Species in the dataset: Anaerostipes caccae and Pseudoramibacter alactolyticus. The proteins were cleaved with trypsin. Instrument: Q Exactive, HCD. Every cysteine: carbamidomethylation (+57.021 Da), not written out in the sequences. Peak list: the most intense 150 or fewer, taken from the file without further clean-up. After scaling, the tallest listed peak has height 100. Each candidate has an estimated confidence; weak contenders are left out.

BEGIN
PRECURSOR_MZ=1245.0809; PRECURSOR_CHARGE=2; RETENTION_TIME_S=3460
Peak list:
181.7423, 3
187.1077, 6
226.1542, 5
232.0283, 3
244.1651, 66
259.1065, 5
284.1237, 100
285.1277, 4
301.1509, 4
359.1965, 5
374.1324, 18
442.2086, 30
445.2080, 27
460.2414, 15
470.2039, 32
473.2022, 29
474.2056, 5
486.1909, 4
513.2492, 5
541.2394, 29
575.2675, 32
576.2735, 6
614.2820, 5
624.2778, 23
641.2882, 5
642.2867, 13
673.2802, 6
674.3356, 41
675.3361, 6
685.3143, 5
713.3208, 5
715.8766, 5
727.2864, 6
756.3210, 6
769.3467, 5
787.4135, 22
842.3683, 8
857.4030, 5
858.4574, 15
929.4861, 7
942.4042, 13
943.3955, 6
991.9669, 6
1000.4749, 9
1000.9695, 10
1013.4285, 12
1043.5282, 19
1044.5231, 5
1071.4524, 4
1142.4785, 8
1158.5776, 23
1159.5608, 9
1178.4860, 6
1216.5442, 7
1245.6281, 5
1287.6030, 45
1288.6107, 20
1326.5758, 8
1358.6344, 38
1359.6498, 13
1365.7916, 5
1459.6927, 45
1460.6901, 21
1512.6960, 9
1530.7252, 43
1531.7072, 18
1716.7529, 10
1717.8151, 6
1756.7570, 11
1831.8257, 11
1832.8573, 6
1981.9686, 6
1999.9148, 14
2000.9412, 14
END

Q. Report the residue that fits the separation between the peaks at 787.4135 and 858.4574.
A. The match is alanine (A): gap 71.0439, residue mass 71.0371.

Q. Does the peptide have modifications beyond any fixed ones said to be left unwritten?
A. No.

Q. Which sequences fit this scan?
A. QFDVPADWATAEDNAAIVDTDPK [0.99]

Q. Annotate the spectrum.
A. 284.1237 int(PAD), 244.1651 y2, 1287.6030 y12, 1459.6927 y14, 1530.7252 y15, 674.3356 y6, 1358.6344 y13, 575.2675 y5, 470.2039 int(PADW), 473.2022 b4-NH3, 541.2394 int(PADWA), 1158.5776 y11, 787.4135 y7, 1460.6901 y14 13C, 1288.6107 y12 13C, 1043.5282 y10, 374.1324 b3-NH3, 460.2414 y4, 858.4574 y8, 1999.9148 y19, 942.4042 b8-NH3, 642.2867 int(PADWAT), 1013.4285 b9-NH3, 1831.8257 y17, 1000.9695 y19^2+ 13C, 1000.4749 y19^2+, 1512.6960 y15-H2O, 929.4861 y9, 756.3210 b7-NH3, 576.2735 y5 13C, 991.9669 y19-NH3^2+, 675.3361 y6 13C, 1044.5231 y10 13C, 226.1542 y2-H2O, 259.1065 b2-NH3, 641.2882 b6-NH3, 359.1965 y3, 474.2056 b4-NH3 13C, 285.1277 int(PAD) 13C

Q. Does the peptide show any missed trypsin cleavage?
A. Zero missed sites.

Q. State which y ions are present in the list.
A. y2, y3, y4, y5, y6, y7, y8, y9, y10, y11, y12, y13, y14, y15, y17 and y19.